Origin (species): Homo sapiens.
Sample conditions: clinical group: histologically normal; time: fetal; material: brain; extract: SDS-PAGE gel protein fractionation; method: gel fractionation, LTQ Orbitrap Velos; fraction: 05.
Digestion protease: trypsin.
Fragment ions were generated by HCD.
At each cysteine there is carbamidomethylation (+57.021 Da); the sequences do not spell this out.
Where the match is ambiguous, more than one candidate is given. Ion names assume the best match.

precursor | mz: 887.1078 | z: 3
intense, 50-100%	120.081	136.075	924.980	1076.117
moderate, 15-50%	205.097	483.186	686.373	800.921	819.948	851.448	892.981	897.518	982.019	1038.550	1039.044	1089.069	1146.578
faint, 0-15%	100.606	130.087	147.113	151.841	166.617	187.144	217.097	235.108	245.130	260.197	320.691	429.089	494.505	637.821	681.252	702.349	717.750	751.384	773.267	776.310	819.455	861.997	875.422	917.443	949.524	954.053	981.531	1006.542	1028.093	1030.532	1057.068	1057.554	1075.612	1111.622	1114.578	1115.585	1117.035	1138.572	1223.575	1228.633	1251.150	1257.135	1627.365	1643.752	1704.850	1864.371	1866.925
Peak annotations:
- 120.081: Imm-F
- 130.087: y1-NH3
- 136.075: Imm-Y
- 147.113: y1
- 205.097: b2
- 260.197: y2
- 483.186: b4
- 637.821: y11^2+
- 681.252: b6-NH3
- 686.373: y6
- 751.384: y13^2+
- 800.921: y14^2+
- 851.448: y15^2+
- 892.981: y16-CH4SO^2+
- 924.980: y16^2+
- 949.524: y17-CH4SO^2+
- 981.531: y17^2+
- 1006.542: y18-CH4SO^2+
- 1038.550: y18^2+
- 1057.068: y19-CH4SO^2+
- 1089.069: y19^2+
- 1114.578: y20-CH4SO^2+
- 1146.578: y20^2+
Peptide: FGYDTNLFTVVQGEM[Oxidation]RVPEEALK
ID confidence: 0.99
Other possibilities: n/a
Calculated monoisotopic mass: 2658.3000 Da | Stretches of unproven order: F1-G2, V11-Q12, G13-V17, P18-A21